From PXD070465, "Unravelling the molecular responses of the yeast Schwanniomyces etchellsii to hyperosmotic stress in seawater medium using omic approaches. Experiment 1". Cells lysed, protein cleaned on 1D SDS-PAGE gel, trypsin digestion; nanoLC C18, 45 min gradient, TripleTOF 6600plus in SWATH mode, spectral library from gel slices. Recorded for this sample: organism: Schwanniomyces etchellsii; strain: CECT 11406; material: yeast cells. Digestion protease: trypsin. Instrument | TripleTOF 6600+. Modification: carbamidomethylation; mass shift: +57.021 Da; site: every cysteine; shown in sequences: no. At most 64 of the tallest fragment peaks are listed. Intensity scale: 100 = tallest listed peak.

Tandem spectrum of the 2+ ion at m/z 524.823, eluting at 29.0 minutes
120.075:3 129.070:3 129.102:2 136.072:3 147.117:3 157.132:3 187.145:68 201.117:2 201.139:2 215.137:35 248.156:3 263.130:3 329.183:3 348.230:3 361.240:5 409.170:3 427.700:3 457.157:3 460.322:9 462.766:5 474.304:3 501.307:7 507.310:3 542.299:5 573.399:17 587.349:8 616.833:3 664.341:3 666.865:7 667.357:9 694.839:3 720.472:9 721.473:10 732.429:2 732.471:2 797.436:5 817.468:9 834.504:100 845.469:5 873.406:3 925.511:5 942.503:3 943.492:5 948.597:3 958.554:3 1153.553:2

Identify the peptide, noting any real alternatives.
- TLNFLVLTK	99%

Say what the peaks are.
ion	m/z
y_7	834.504
a_2	187.145
b_2	215.137
y_5	573.399
y_4	460.322
y_6	720.472
y_7-NH3	817.468
y_3	361.240
y_8++	474.304
y_2	248.156
b_3	329.183
y_1-H2O	129.102

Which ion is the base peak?
Assignment for m/z 834.504: y_7, i.e. the last 7 residues (NFLVLTK), charge 1+.

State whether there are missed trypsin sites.
No, none.

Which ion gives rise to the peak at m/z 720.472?
The annotation at m/z 720.472 is y_6, which stands for the last 6 residues (FLVLTK), charge 1+.

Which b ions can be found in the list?
b2 and b3.